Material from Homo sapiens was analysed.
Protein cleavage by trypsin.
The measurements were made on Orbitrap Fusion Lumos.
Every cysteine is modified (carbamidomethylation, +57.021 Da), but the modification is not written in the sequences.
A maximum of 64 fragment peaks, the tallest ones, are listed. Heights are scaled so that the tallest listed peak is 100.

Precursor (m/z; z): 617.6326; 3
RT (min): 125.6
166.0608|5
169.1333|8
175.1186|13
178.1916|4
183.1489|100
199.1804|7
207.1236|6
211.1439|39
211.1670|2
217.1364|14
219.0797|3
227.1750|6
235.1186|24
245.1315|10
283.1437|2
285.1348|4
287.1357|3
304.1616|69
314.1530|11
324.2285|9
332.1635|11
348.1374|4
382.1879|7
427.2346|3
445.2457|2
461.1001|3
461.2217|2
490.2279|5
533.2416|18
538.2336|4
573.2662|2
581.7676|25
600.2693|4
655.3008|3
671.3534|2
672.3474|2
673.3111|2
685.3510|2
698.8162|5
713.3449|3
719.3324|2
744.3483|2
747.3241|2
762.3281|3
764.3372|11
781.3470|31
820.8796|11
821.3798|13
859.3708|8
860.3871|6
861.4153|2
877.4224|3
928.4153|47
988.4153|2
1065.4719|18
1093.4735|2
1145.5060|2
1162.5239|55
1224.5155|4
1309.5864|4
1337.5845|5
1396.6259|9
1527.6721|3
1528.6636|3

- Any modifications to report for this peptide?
  No, there is none to report.

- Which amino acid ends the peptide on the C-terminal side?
  Arginine, written R.

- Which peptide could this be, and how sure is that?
  PIIMSFPHFYQADER, firm, 99%

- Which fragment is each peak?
  175.12 y1, 183.15 a2, 199.18 int(II-CO), 207.12 int(PH-CO), 211.14 b2, 217.14 int(IM-CO), 219.08 int(MS), 227.18 int(II), 235.12 int(PH), 245.13 int(IM), 285.13 int(HF), 287.14 y2-NH3, 304.16 y2, 314.15 int(IMS-H2O), 324.23 b3, 332.16 int(IMS), 382.19 int(FPH), 445.25 int(IIMS), 490.23 y4, 533.24 y8++, 581.77 y9++, 600.27 y5-H2O, 655.30 y10++, 671.35 b6-H2O, 673.31 int(PHFYQ), 698.82 y11++, 744.35 int(PHFYQA), 764.34 y12++, 781.35 y6, 820.88 y13++, 821.38 y13++ M+1, 877.42 y14++, 928.42 y7, 1065.47 y8, 1145.51 y9-NH3, 1162.52 y9, 1309.59 y10, 1396.63 y11, 1527.67 y12, 1528.66 y12 M+1

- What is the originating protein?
  Lysosome membrane protein 2 (SCARB2, Q14108), residues 334 to 348.

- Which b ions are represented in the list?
  b2 and b3.

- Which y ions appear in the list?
  y1, y2, y4, y6, y7, y8, y9, y10, y11, y12, y13 and y14.

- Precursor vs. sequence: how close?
  m/z calculated: 617.6347. Resulting error: -3.3 ppm.